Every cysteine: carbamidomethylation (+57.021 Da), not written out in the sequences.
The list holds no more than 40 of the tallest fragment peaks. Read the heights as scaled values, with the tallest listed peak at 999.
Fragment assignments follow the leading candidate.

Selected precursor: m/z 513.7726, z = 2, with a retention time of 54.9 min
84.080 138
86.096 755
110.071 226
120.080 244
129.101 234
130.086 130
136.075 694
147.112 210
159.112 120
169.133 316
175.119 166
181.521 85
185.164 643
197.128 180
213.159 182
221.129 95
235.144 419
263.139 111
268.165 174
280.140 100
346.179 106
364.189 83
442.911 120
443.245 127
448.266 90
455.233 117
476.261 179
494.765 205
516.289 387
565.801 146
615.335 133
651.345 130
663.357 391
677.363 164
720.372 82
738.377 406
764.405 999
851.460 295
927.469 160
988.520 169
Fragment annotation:
86.096	imm. L/I
120.080	imm. F
136.075	imm. Y
175.119	y1
235.144	a2
263.139	b2
364.189	b3
455.233	y8-H2O^2+
516.289	y5
663.357	y6
720.372	b7-H2O
738.377	b7
764.405	y7
927.469	y8
Best match: VYTFGLGNR (confidence 99%)
Formula: C47H71N13O13
Calculated mass: 1025.5294 Da
Precursor mass error: +1.2 ppm
Cleavages seen: 6 of 8
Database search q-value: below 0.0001
Residues the ladder does not order: G5-G7

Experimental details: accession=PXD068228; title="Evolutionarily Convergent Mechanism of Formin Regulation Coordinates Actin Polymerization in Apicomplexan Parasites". The sample material stems from Toxoplasma gondii ME49. Sample details: strain: ME49; extract: in-gel tryptic digest. Proteins were cut into peptides with trypsin. For these measurements the instrument was Orbitrap Eclipse.